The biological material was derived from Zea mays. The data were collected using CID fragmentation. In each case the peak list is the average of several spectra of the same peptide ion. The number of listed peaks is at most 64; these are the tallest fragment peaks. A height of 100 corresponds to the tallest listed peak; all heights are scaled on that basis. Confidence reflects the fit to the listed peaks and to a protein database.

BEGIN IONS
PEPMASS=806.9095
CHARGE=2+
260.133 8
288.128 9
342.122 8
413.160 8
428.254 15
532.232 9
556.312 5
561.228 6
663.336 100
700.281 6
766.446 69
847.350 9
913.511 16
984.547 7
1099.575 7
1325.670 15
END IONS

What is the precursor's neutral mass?
Subtract 1.00728 from the m/z and multiply the result by 2: 1611.804 Da.

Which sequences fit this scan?
#1 TWPEDAFPLQPVGR | 99%

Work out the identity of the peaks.
260.133 -> a2; 288.128 -> b2; 342.122 -> internal PED; 413.160 -> internal PEDA; 428.254 -> y4; 556.312 -> y5; 663.336 -> y12++; 700.281 -> b6; 766.446 -> y7; 847.350 -> b7; 913.511 -> y8; 984.547 -> y9; 1099.575 -> y10; 1325.670 -> y12

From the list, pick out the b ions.
b2, b6 and b7.